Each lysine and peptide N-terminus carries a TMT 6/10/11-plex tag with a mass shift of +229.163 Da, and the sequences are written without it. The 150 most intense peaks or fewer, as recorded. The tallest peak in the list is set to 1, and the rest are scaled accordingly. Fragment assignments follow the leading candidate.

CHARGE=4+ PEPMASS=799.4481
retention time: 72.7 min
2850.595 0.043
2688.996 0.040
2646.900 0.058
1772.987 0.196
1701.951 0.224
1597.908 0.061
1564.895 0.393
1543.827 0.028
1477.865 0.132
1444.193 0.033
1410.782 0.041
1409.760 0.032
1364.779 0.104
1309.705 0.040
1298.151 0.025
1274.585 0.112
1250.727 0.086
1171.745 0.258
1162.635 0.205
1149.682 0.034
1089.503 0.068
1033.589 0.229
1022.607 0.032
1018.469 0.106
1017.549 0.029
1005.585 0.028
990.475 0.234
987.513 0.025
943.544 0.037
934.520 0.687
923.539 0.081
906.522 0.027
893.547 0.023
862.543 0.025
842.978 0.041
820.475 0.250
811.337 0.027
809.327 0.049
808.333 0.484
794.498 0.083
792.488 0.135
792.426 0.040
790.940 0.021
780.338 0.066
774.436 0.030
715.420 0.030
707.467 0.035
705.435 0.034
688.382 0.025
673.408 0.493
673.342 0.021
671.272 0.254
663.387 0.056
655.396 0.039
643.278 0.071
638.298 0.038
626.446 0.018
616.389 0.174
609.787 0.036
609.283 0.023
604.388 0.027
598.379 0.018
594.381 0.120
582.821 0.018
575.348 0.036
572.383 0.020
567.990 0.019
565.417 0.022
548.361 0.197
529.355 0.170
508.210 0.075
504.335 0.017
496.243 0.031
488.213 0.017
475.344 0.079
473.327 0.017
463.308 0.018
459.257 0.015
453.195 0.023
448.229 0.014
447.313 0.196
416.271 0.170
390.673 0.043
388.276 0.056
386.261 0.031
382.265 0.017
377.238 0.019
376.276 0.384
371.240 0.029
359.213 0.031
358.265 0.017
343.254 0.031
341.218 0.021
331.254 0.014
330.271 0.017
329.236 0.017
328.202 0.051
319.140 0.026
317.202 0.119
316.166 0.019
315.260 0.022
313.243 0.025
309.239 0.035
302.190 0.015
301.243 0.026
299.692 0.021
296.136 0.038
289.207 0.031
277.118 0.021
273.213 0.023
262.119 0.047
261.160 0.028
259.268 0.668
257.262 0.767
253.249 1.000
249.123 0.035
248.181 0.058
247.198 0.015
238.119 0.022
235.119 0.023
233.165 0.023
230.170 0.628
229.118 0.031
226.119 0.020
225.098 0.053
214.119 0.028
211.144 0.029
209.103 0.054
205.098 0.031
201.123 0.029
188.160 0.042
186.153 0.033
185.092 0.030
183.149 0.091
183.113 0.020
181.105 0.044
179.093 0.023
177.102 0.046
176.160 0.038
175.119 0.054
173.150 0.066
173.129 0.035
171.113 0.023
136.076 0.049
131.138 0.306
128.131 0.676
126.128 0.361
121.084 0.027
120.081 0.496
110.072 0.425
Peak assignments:
376.276 y1 +K
447.313 y2 +A
548.361 y3 +T
663.387 y4 +D
792.426 y5 +E
1149.682 y6 +K
575.348 y6++
1250.727 y7 +T
1364.779 y8 +N
1477.865 y9 +L
1564.895 y10 +S
1701.951 y11 +H
567.990 y11+++
1772.987 y12 +A
943.544 y13++ +L
317.202 b1 +S
416.271 b2 +V
529.355 b3 +L
616.389 b4 +S
673.408 b5 +G
820.475 b6 +F
934.520 b7 +N
1033.589 b8 +V
1162.635 b9 +E
1309.705 b10 +F
358.265 y1-H2O
774.436 y10-NH3++
598.379 b4-H2O
655.396 b5-H2O
289.207 a1
388.276 a2
906.522 a7
173.129 internal LS-CO
177.102 internal GF-CO
183.113 internal LS-H2O
201.123 internal LS
205.098 internal GF
209.103 internal AH
214.119 internal NV
225.098 internal HS
229.118 internal VE
233.165 internal FL-CO
249.123 internal EF-CO
261.160 internal FL
262.119 internal FN
277.118 internal EF
296.136 internal AHS
319.140 internal GFN
110.072 imm. H
120.081 imm. F
230.170 whole tag
126.128 reporter ion
128.131 reporter ion
131.138 reporter ion
121.084 imm. F M+1
Ranking:
#1 SVLSGFNVEFLAHSLNTKEDTAK - secure
Formula: C135[13C]12H235N32[15N]3O43
Calculated mass: 3193.7592 Da
Bond coverage: 22 of 22
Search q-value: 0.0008
Termini: one end was not made by the enzyme
Residues the ladder does not order: none

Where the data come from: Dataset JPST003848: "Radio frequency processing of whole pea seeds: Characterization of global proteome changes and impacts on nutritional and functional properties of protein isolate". Biological source: Lathyrus oleraceus subsp. oleraceus. Sample conditions: material: seed protein isolate. The proteins underwent trypsin digestion. MS/MS acquired on Q Exactive.